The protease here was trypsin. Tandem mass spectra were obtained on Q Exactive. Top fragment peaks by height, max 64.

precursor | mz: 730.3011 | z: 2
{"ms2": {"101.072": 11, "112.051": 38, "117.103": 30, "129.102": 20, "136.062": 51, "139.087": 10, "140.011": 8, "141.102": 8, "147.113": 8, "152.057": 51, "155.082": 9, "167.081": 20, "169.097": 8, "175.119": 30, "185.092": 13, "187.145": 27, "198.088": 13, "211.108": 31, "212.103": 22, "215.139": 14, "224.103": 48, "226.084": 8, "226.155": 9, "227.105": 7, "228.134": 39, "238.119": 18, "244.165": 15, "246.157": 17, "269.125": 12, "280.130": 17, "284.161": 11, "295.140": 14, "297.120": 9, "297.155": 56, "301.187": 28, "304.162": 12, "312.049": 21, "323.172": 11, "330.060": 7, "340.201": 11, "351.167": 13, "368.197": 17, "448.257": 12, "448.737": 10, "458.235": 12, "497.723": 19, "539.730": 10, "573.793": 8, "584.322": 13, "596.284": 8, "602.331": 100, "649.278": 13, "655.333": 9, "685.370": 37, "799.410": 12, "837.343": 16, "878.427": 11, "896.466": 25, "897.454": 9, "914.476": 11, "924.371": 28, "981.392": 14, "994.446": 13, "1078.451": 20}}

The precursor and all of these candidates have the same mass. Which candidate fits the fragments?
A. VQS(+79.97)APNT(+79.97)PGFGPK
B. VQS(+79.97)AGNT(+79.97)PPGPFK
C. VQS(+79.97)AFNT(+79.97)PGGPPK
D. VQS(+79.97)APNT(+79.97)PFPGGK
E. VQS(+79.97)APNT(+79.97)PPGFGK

Answer: A

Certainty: 0.99
Peak assignments: imm. Q (101.072); y1-18 (129.102); y1 (147.113); b2-17 (211.108); y2-18 (226.155); b2 (228.134); y2 (244.165); y3-17 (284.161); b3-98 (297.155); y3 (301.187); b4-98 (368.197); y4 (448.257); y9-98^2 (448.737); y9^2 (497.723); y6 (602.331); y7-98 (685.370); y8-98 (799.410); y9-98 (896.466); y9 (994.446)